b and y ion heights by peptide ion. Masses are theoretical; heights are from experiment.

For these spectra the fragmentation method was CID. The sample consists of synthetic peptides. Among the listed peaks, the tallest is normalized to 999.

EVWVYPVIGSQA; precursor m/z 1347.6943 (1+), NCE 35
415.198   16 b3
475.251   61 y5
514.266   74 b4
671.372   999 y7
677.329   168 b5
774.382   44 b6
834.436   568 y8
873.451   206 b7
933.504   70 y9
986.535   679 b8
1043.556   299 b9
1119.583   321 y10
1130.588   233 b10
1218.652   7 y11
1258.647   489 b11

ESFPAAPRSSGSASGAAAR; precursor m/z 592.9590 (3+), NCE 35
175.119   8 y1
217.082   11 b2
223.130   3 y5 2+
246.156   28 y2
266.646   21 y6 2+
302.164   14 y7 2+
317.193   34 y3
345.680   4 y8 2+
364.150   66 b3
374.191   11 y9 2+
388.230   45 y4
445.252   193 y5
461.203   11 b4
461.223   11 y11 2+
472.235   999 b9 2+
532.240   255 b5
532.284   255 y6
539.273   67 y12 2+
544.262   22 b11 2+
587.778   551 b12 2+
587.800   551 y13 2+
603.277   51 b6
603.321   51 y7
623.297   433 b13 2+
623.318   433 y14 2+
658.837   226 y15 2+
666.813   63 b14 2+
690.353   48 y8
695.323   18 b15 2+
700.330   6 b7
707.363   933 y16 2+
730.842   54 b16 2+
747.374   33 y9
766.360   17 b17 2+
780.898   145 y17 2+
824.414   31 y18 2+
834.406   10 y10
856.431   4 b8
921.438   26 y11
943.463   2 b9
1030.495   6 b10
1087.517   6 b11
1174.549   1 b12
1174.592   1 y13
1245.586   1 b13
1245.629   1 y14

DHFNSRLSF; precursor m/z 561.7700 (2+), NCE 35
166.086   27 y1
253.093   688 b2
253.118   688 y2
301.122   1 b5 2+
305.171   4 y5 2+
362.193   3 y6 2+
366.202   25 y3
379.172   137 b6 2+
400.162   292 b3
435.714   132 b7 2+
435.727   132 y7 2+
479.230   664 b8 2+
504.257   434 y8 2+
514.204   64 b4
522.303   136 y4
601.237   14 b5
609.336   142 y5
723.378   547 y6
757.338   65 b6
870.422   999 b7
870.447   999 y7
957.454   40 b8

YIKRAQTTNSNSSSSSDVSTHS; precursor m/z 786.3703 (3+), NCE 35
243.109   70 y2
277.155   35 b2
281.179   4 b4 2+
323.146   3 y6 2+
344.156   53 y3
380.727   5 b6 2+
405.250   7 b3
410.178   11 y8 2+
431.188   198 y4
431.251   198 b7 2+
453.694   8 y9 2+
481.775   33 b8 2+
497.210   14 y10 2+
530.257   380 y5
538.796   131 b9 2+
561.351   65 b4
582.312   133 b10 2+
597.747   40 y12 2+
632.388   100 b5
639.333   508 b11 2+
641.263   17 y13 2+
645.284   140 y6
682.849   448 b12 2+
698.285   26 y14 2+
726.365   273 b13 2+
732.316   356 y7
748.808   35 y15 2+
760.446   455 b6
769.882   135 b14 2+
799.332   24 y16 2+
813.398   113 b15 2+
819.348   467 y8
856.914   55 b16 2+
861.494   62 b7
863.362   23 y17 2+
898.880   28 y18 2+
906.380   869 y9
914.427   999 b17 2+
962.542   81 b8
963.961   388 b18 2+
976.931   123 y19 2+
993.412   666 y10
1007.477   182 b19 2+
1040.978   440 y20 2+
1058.001   573 b20 2+
1076.585   131 b9
1080.444   515 y11
1097.520   27 y21 2+
1126.531   6 b21 2+
1163.617   49 b10
1194.487   176 y12
1277.660   45 b11
1281.519   123 y13
1364.692   14 b12
1395.562   59 y14
1451.724   8 b13
1496.609   24 y15
1538.756   4 b14
1597.657   13 y16
1625.788   2 b15

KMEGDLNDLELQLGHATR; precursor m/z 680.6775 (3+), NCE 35
195.096   5 b3 2+
260.143   20 b2
271.146   19 y5 2+
276.167   34 y2
281.121   2 b5 2+
327.688   26 y6 2+
347.204   97 y3
389.185   41 b3
391.717   17 y7 2+
446.207   6 b4
448.259   114 y8 2+
452.197   26 b8 2+
484.263   169 y4
508.740   15 b9 2+
512.780   31 y9 2+
541.284   625 y5
561.234   69 b5
569.322   123 y10 2+
573.261   63 b10 2+
626.836   36 y11 2+
629.803   47 b11 2+
654.368   399 y6
683.857   2 y12 2+
693.832   43 b12 2+
740.399   212 y13 2+
750.374   63 b13 2+
778.885   34 b14 2+
782.427   296 y7
788.361   34 b7
797.913   40 y14 2+
826.424   291 y15 2+
847.414   107 b15 2+
882.933   116 b16 2+
890.945   479 y16 2+
895.511   186 y8
903.388   179 b8
933.457   61 b17 2+
956.465   999 y17 2+
1016.472   80 b9
1024.553   104 y9
1137.637   24 y10
1145.514   193 b10
1252.664   9 y11
1258.598   53 b11
1366.707   10 y12
1386.657   47 b12
1479.791   3 y13
1499.741   11 b13
1556.762   12 b14
1594.818   1 y14

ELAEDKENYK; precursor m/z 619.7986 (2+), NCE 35
243.134   67 b2
310.176   111 y2
314.171   39 b3
341.182   13 y5 2+
398.695   88 y6 2+
408.193   5 b7 2+
424.219   170 y3
443.214   30 b4
463.217   53 y7 2+
498.735   999 y8 2+
546.746   26 b9 2+
553.262   180 y4
555.277   502 y9 2+
558.241   80 b5
681.357   384 y5
686.336   20 b6
796.384   479 y6
815.378   72 b7
925.426   235 y7
929.421   72 b8
996.463   455 y8
1092.484   134 b9
1109.547   5 y9

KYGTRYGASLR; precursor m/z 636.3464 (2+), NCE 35
252.150   7 y5 2+
288.203   21 y2
292.166   55 b2
333.682   13 y6 2+
349.187   22 b3
375.235   16 y3
385.203   34 b6 2+
411.733   37 y7 2+
413.714   3 b7 2+
446.272   40 y4
450.235   16 b4
462.257   68 y8 2+
490.767   222 y9 2+
503.294   241 y5
549.291   180 b10 2+
572.299   535 y10 2+
606.336   999 b5
666.357   576 y6
769.399   63 b6
822.458   27 y7
826.421   52 b7
897.458   71 b8
923.506   29 y8
980.527   35 y9
984.490   112 b9
1097.574   763 b10
1143.591   9 y10

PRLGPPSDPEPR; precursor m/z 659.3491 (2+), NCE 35
254.161   11 b2
272.172   201 y2
353.206   3 b7 2+
367.245   2 b3
399.193   3 y7 2+
401.214   1 y3
410.719   1 b8 2+
424.267   3 b4
447.719   1 y8 2+
459.246   2 b9 2+
476.230   2 y9 2+
498.267   881 y4
521.319   2 b5
532.772   4 y10 2+
572.293   5 b11 2+
610.823   5 y11 2+
618.372   5 b6
700.326   1 y6
705.404   2 b7
797.379   3 y7
820.431   999 b8
894.432   5 y8
917.484   2 b9
951.453   3 y9
1046.526   153 b10
1064.537   7 y10
1143.579   4 b11
1220.638   1 y11

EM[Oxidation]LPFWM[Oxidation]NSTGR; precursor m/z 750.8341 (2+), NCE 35
232.140   22 y2
277.085   43 b2
333.188   43 y3
341.153   6 y6 2+
390.169   98 b3
420.220   71 y4
434.193   7 y7 2+
487.222   6 b4
507.727   8 y8 2+
534.263   175 y5
556.253   999 y9 2+
612.795   233 y10 2+
634.291   24 b5
681.298   273 y6
686.313   28 y11 2+
820.370   36 b6
867.378   343 y7
967.405   39 b7
1014.446   58 y8
1081.448   26 b8
1111.499   751 y9
1168.480   14 b9
1224.583   99 y10
1269.528   9 b10
1326.549   12 b11
1371.618   1 y11

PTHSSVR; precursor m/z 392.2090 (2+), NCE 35
175.119   42 y1
199.108   112 b2
212.103   4 b4 2+
274.187   32 y2
293.159   999 y5 2+
305.153   5 b6 2+
336.167   92 b3
343.683   286 y6 2+
361.219   710 y3
423.199   29 b4
448.251   332 y4
510.231   16 b5
585.310   441 y5
609.299   16 b6
686.358   85 y6

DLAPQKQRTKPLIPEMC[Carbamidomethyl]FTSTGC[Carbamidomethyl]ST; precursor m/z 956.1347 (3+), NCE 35
300.155   7 b3
327.184   2 b6 2+
367.128   34 y3
397.208   12 b4
424.150   14 y4
469.264   26 b8 2+
525.197   73 y5
525.267   73 b5
583.836   106 b10 2+
612.229   38 y6
632.362   29 b11 2+
688.904   133 b12 2+
713.277   26 y7
745.446   999 b13 2+
781.420   99 b7
793.972   55 b14 2+
858.494   177 b15 2+
860.345   81 y8
914.918   132 y16 2+
924.014   797 b16 2+
937.521   588 b8
965.441   40 y17 2+
1004.029   55 b17 2+
1020.376   69 y9
1038.569   36 b9
1043.492   21 y18 2+
1077.564   155 b18 2+
1107.521   70 y19 2+
1128.087   88 b19 2+
1151.417   52 y10
1166.664   14 b10
1171.569   171 y20 2+
1171.603   171 b20 2+
1222.127   92 b21 2+
1235.598   10 y21 2+
1250.638   88 b22 2+
1263.717   32 b11
1280.459   32 y11
1284.124   246 y22 2+
1319.643   54 y23 2+
1330.653   123 b23 2+
1374.169   68 b24 2+
1376.801   4 b12
1377.512   421 y12
1489.885   79 b13
1490.596   108 y13
1586.938   3 b14
1603.680   6 y14
1700.733   26 y15
1828.828   3 y16
1929.875   3 y17

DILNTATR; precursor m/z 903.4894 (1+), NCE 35
276.167   5 y2
342.202   8 b3
347.204   9 y3
448.251   19 y4
456.245   11 b4
557.293   20 b5
562.294   22 y5
628.330   18 b6
675.378   44 y6
729.378   19 b7
788.462   999 y7

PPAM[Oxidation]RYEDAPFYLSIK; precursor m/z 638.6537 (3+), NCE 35
195.113   3 b2
260.197   40 y2
266.150   4 b3
285.147   9 b5 2+
312.192   4 y5 2+
347.229   51 y3
385.726   10 y6 2+
413.185   11 b4
431.200   96 b7 2+
434.252   198 y7 2+
460.313   36 y4
469.771   15 y8 2+
488.713   659 b8 2+
524.232   103 b9 2+
527.284   9 y9 2+
569.286   14 b5
572.758   13 b10 2+
623.376   60 y5
646.292   112 b11 2+
727.824   313 b12 2+
732.350   21 b6
751.388   25 y12 2+
770.445   102 y6
824.906   31 y13 2+
827.882   281 b14 2+
860.424   206 y14 2+
861.392   92 b7
867.497   177 y7
884.424   59 b15 2+
908.951   999 y15 2+
938.535   322 y8
976.419   32 b8
1047.456   67 b9
1053.562   48 y9
1182.604   4 y10
1291.578   8 b11
1345.667   7 y11

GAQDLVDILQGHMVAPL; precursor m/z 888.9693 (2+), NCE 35
257.124   1 b3
300.192   89 y3
372.151   4 b4
399.260   3 y4
483.265   1 y9 2+
485.235   14 b5
530.301   9 y5
584.304   27 b6
597.321   3 y11 2+
624.323   14 b12 2+
646.855   5 y12 2+
667.360   14 y6
689.843   12 b13 2+
699.331   14 b7
703.397   2 y13 2+
724.381   65 y7
739.377   34 b14 2+
760.911   18 y14 2+
774.896   135 b15 2+
812.415   59 b8
823.422   83 b16 2+
824.940   9 y15 2+
852.440   83 y8
860.459   5 y16 2+
925.499   62 b9
965.524   80 y9
1053.557   47 b10
1078.608   25 y10
1110.579   12 b11
1193.635   81 y11
1247.638   19 b12
1292.703   34 y12
1378.678   19 b13
1405.787   6 y13
1477.747   555 b14
1520.814   7 y14
1548.784   999 b15
1645.837   1 b16
1648.873   1 y15